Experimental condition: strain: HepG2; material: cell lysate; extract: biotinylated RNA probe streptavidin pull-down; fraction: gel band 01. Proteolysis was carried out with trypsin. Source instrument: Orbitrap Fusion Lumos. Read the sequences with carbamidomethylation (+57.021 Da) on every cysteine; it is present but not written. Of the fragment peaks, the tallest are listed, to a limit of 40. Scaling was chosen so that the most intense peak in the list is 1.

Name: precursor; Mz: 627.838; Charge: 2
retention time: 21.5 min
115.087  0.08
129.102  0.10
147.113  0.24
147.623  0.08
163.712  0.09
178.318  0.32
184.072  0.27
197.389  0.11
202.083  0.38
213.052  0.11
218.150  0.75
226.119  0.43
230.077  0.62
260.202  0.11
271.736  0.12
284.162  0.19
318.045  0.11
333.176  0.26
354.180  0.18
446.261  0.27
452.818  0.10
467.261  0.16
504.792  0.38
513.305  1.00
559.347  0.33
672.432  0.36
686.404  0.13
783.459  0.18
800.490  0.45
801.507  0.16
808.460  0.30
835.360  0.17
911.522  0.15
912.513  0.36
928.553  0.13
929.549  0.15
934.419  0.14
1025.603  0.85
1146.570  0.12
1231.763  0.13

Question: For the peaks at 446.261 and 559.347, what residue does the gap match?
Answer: The distance between the peaks is 113.086, which fits the residue mass of leucine or isoleucine (L/I), 113.084.

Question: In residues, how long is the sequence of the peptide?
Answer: 11 residues in total.

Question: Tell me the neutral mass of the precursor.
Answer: 1253.661 Da, obtained as 2 × (m/z − 1.00728).

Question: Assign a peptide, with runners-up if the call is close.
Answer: {"NDPQQLLLDAK": 0.99}

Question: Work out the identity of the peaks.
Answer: 147.113 (y1); 218.150 (y2); 333.176 (y3); 446.261 (y4); 559.347 (y5); 672.432 (y6); 800.490 (y7); 928.553 (y8); 1025.603 (y9); 513.305 (y9 2+); 230.077 (b2); 129.102 (y1-H2O); 783.459 (y7-NH3); 911.522 (y8-NH3); 504.792 (y9-NH3 2+); 213.052 (b2-NH3); 202.083 (a2); 226.119 (int(PQ)); 354.180 (int(PQQ)); 467.261 (int(PQQL)); 929.549 (y8 isotope)

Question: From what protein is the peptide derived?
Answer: Unconventional myosin-Vb (MYO5B, Q9ULV0), residues 1805 to 1815.

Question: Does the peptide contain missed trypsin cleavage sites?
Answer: Zero.

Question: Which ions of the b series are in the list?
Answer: b2.